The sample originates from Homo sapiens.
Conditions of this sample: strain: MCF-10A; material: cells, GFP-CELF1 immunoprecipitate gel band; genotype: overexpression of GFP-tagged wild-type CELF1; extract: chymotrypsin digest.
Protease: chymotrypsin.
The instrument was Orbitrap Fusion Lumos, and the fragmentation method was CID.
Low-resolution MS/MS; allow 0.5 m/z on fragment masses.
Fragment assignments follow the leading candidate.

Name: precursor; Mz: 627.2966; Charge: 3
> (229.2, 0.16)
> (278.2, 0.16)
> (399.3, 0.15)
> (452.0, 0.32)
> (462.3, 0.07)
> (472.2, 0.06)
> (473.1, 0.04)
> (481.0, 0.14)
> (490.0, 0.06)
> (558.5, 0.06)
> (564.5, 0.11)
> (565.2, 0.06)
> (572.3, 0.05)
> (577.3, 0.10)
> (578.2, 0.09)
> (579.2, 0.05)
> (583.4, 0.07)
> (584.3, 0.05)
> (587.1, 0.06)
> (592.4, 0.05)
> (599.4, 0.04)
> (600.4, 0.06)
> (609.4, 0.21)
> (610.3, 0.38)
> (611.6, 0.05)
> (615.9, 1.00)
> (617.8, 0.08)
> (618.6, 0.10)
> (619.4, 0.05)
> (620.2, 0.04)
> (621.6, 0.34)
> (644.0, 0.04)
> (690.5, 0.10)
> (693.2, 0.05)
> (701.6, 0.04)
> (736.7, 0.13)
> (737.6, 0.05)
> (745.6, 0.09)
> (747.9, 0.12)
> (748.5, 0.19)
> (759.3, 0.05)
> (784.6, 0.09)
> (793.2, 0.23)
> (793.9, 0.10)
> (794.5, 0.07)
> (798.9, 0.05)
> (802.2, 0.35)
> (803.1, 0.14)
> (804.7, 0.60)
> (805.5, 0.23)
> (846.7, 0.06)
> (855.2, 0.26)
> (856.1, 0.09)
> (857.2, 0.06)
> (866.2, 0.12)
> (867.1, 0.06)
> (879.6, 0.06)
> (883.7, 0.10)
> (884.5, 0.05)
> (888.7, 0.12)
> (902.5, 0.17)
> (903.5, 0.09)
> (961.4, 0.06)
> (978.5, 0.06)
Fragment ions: y2 at 278.2 | y8^2+ at 452.0 | y4 at 462.3 | b9-H2O^2+ at 481.0 | b9^2+ at 490.0 | y10-H2O^2+ or y15-H2O^3+ at 564.5 | y5 at 577.3 | a6 at 610.3 | precursor-H2O^3+ at 621.6 | y6 or y12^2+ at 690.5 | b14^2+ at 745.6 | y13^2+ at 747.9 | b15-H2O^2+ at 793.2 | b15^2+ at 802.2 | y14^2+ at 804.7 | y15^2+ at 855.2 | b16^2+ at 866.2 | y16^2+ at 883.7 | y8 at 902.5 | y8 isotope at 903.5 | b9 at 978.5
Match: NGTLDHPDQPDLDAIKM
Posterior probability: 0.99
Elemental formula: C79H126N22O29S
Theoretical neutral mass: 1878.8782 Da
Matched intensity: 48%
Backbone bonds with an ion: 10 of 16
Source protein: CUGBP Elav-like family member 1 (CELF1, Q92879)
Location: 2-18
Measured neutral mass: 1878.868 Da
Termini: one end was not made by the enzyme
Residues whose order the peaks leave open: D5-Q9, P10-L12